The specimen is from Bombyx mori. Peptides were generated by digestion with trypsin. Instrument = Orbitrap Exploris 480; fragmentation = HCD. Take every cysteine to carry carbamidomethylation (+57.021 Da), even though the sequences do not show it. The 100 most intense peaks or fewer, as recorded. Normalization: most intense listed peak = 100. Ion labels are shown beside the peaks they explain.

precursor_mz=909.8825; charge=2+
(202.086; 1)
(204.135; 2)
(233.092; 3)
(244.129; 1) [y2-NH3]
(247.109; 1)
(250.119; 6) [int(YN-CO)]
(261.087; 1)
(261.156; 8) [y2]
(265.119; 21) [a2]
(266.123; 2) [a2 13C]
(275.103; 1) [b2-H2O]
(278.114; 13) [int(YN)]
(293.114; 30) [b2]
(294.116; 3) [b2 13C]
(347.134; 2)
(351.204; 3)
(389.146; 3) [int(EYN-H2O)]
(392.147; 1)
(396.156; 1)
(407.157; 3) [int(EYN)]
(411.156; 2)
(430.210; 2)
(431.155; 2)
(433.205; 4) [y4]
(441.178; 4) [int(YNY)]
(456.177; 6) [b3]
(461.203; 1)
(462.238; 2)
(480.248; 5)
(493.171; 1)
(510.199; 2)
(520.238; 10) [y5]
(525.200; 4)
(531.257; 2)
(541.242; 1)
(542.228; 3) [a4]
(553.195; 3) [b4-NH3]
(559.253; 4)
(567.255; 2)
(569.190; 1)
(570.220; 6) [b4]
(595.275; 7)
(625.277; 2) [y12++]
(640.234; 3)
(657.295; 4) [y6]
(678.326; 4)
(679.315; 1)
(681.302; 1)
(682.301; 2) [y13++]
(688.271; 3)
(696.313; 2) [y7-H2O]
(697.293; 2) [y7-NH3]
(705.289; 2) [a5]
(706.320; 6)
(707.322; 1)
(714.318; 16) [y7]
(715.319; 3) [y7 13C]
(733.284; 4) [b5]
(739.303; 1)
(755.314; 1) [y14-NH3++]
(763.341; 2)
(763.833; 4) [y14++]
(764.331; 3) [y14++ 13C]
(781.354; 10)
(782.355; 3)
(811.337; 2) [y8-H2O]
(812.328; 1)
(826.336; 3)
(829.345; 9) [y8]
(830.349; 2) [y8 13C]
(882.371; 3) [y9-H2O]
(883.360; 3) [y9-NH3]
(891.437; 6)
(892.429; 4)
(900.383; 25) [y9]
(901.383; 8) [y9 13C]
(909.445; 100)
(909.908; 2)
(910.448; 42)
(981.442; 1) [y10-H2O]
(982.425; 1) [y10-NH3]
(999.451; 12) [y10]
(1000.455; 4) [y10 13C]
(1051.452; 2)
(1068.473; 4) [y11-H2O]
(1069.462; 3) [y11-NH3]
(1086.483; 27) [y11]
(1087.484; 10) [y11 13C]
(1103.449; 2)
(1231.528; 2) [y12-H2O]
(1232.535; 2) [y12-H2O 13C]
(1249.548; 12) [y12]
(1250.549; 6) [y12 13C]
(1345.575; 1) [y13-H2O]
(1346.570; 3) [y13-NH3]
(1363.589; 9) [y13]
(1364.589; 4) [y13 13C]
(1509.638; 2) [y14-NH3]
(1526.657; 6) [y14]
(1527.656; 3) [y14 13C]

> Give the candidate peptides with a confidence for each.
YEYNYSVADGHSGDNK
Chance of being right: 0.99

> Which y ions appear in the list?
y2, y4, y5, y6, y7, y8, y9, y10, y11, y12, y13 and y14.

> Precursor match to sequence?
The theoretical m/z is 909.8819, which gives an error of +0.6 ppm.